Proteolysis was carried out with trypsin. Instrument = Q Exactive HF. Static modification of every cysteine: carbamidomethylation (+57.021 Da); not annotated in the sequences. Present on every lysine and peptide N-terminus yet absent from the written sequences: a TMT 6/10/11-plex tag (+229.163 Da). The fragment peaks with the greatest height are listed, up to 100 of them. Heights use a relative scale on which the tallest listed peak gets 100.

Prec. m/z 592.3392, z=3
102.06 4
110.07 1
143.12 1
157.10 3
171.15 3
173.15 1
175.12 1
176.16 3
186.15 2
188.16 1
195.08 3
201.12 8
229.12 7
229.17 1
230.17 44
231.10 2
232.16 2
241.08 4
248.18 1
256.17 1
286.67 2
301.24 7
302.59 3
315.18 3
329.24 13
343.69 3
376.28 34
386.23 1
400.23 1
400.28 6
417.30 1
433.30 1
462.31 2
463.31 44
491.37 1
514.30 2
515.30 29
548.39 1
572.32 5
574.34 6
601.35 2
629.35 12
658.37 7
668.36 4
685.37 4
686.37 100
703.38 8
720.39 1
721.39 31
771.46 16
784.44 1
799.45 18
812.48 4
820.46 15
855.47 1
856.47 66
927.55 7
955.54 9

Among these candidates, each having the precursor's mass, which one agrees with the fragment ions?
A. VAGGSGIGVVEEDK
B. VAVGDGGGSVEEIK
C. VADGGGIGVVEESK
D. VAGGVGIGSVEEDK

The answer is C. Totals of matched b and y ions: 7 for A, 3 for B, 14 for C and 4 for D.

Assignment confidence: confident
Fragment assignments: 376.28 = y1 | 463.31 = y2 | 232.16 = y2++ | 721.39 = y4 | 820.46 = y5 | 329.24 = b1 | 400.28 = b2 | 515.30 = b3 | 572.32 = b4 | 629.35 = b5 | 686.37 = b6 | 799.45 = b7 | 856.47 = b8 | 955.54 = b9 | 574.34 = y3-H2O | 703.38 = y4-H2O | 668.36 = b6-H2O | 301.24 = a1 | 601.35 = a5 | 658.37 = a6 | 771.46 = a7 | 927.55 = a9 | 157.10 = int GV | 201.12 = int VE-CO | 229.12 = int VE | 256.17 = int GVV | 102.06 = E immonium | 230.17 = intact tag